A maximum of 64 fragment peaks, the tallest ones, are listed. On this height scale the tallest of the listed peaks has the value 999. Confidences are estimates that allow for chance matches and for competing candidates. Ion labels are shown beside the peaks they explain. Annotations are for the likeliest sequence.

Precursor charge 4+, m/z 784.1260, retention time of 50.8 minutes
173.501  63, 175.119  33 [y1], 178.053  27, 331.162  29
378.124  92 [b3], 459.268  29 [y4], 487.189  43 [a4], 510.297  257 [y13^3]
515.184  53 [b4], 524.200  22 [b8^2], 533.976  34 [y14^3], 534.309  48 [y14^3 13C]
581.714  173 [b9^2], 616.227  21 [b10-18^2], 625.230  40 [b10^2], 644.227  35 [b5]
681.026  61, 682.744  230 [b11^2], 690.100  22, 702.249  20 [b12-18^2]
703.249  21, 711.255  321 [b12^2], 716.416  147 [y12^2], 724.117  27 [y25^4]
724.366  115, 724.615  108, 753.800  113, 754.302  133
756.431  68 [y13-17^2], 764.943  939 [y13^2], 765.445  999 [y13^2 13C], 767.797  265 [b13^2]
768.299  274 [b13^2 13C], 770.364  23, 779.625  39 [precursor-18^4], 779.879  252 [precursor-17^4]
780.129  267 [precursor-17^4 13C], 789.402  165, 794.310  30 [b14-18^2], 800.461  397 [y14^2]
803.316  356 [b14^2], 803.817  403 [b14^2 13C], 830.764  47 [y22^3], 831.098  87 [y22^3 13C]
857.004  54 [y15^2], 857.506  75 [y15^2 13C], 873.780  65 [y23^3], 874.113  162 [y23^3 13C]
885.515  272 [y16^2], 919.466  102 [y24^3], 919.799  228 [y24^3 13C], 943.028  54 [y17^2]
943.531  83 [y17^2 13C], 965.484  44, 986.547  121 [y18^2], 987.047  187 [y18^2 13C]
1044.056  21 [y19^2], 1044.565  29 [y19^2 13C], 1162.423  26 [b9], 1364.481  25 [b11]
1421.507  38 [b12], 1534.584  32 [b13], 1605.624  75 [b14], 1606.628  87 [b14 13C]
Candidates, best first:
  C(+39.99)PHHERC(+57.02)SDSDGLAPPQHLIRVEGNLR 70%
Precursor neutral mass: 3132.475 Da

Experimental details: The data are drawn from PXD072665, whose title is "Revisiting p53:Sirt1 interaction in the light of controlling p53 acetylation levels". Biological source: Homo sapiens. Proteins were subjected to digestion with trypsin. Peptide fragmentation: HCD.